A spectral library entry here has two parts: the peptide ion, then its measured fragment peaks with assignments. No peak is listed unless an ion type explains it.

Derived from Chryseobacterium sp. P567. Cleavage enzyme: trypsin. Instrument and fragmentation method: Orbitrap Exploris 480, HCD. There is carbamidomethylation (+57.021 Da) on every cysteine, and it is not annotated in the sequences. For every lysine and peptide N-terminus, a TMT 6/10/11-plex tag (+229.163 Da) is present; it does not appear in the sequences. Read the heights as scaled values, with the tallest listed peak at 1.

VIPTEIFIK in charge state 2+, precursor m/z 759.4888
m/z:1076.653 rel:1.00 assignment:y7+
m/z:329.238 rel:0.99 assignment:b1+
m/z:442.322 rel:0.84 assignment:b2+
m/z:230.170 rel:0.55 assignment:whole tag
m/z:376.275 rel:0.36 assignment:y1+
m/z:301.243 rel:0.34 assignment:a1+
m/z:636.427 rel:0.32 assignment:y3+
m/z:1189.737 rel:0.22 assignment:y8+
m/z:489.359 rel:0.21 assignment:y2+
m/z:769.464 rel:0.16 assignment:b5+
m/z:414.327 rel:0.16 assignment:a2+
m/z:749.510 rel:0.14 assignment:y4+
m/z:1029.617 rel:0.13 assignment:b7+
m/z:882.548 rel:0.10 assignment:b6+
m/z:441.234 rel:0.09 assignment:internal IPTE
m/z:328.150 rel:0.08 assignment:internal PTE
m/z:979.601 rel:0.08 assignment:y6+
m/z:1142.700 rel:0.08 assignment:b8+
m/z:588.302 rel:0.07 assignment:internal PTEIF
m/z:878.553 rel:0.06 assignment:y5+
m/z:701.386 rel:0.04 assignment:internal PTEIFI
m/z:310.139 rel:0.04 assignment:internal PTE-H2O
m/z:640.424 rel:0.04 assignment:b4+
m/z:1058.645 rel:0.03 assignment:y7-H2O+
m/z:750.485 rel:0.03 assignment:precursor-H2O++
m/z:120.080 rel:0.03 assignment:imm. F
Confidence: high, 99%

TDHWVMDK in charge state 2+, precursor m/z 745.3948
m/z:446.245 rel:1.00 assignment:b2+
m/z:376.276 rel:0.73 assignment:y1+
m/z:230.170 rel:0.69 assignment:whole tag
m/z:721.411 rel:0.45 assignment:y4+
m/z:583.304 rel:0.44 assignment:b3+
m/z:1044.549 rel:0.43 assignment:y6+
m/z:622.343 rel:0.42 assignment:y3+
m/z:907.489 rel:0.36 assignment:y5+
m/z:769.382 rel:0.36 assignment:b4+
m/z:1114.518 rel:0.32 assignment:b7+
m/z:868.450 rel:0.22 assignment:b5+
m/z:741.387 rel:0.19 assignment:a4+
m/z:491.302 rel:0.18 assignment:y2+
m/z:736.389 rel:0.16 assignment:precursor-H2O++
m/z:555.308 rel:0.14 assignment:a3+
m/z:331.218 rel:0.13 assignment:b1+
m/z:110.071 rel:0.10 assignment:imm. H
m/z:999.493 rel:0.09 assignment:b6+
m/z:1159.573 rel:0.08 assignment:y7+
m/z:303.224 rel:0.06 assignment:a1+
m/z:324.145 rel:0.05 assignment:internal HW
m/z:840.454 rel:0.05 assignment:a5+
Confidence: high, 99%

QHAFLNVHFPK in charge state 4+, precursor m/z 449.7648
m/z:110.071 rel:1.00 assignment:imm. H
m/z:473.328 rel:0.71 assignment:y2+
m/z:120.081 rel:0.42 assignment:imm. F
m/z:470.763 rel:0.41 assignment:b6++
m/z:376.276 rel:0.22 assignment:y1+
m/z:357.200 rel:0.18 assignment:b4++
m/z:283.666 rel:0.15 assignment:b3++
m/z:248.147 rel:0.15 assignment:b2++
m/z:495.287 rel:0.13 assignment:b2+
m/z:230.170 rel:0.13 assignment:whole tag
m/z:413.742 rel:0.13 assignment:b5++
m/z:358.229 rel:0.12 assignment:b1+
m/z:237.168 rel:0.11 assignment:y2++
m/z:566.324 rel:0.10 assignment:b3+
m/z:620.397 rel:0.10 assignment:y3+
m/z:520.297 rel:0.09 assignment:b7++
m/z:940.519 rel:0.09 assignment:b6+
m/z:713.393 rel:0.06 assignment:b4+
m/z:1039.588 rel:0.05 assignment:b7+
m/z:375.202 rel:0.04 assignment:internal FLN
m/z:228.134 rel:0.03 assignment:internal LN
m/z:826.475 rel:0.03 assignment:b5+
m/z:330.234 rel:0.03 assignment:a1+
m/z:285.134 rel:0.03 assignment:internal HF
m/z:257.140 rel:0.03 assignment:internal HF-CO
m/z:467.293 rel:0.03 assignment:a2+
m/z:757.454 rel:0.02 assignment:y4+
m/z:191.118 rel:0.02 assignment:internal AF-CO
m/z:261.159 rel:0.02 assignment:internal FL
m/z:219.113 rel:0.02 assignment:internal AF
Confidence: high, 99%

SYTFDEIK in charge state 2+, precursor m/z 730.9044
m/z:230.170 rel:1.00 assignment:whole tag
m/z:376.276 rel:0.77 assignment:y1+
m/z:489.359 rel:0.13 assignment:y2+
m/z:618.402 rel:0.12 assignment:y3+
m/z:843.407 rel:0.11 assignment:b5+
m/z:317.202 rel:0.11 assignment:b1+
m/z:972.447 rel:0.08 assignment:b6+
m/z:480.265 rel:0.07 assignment:b2+
m/z:722.386 rel:0.05 assignment:precursor-NH3++
m/z:581.311 rel:0.05 assignment:b3+
Confidence: high, 99%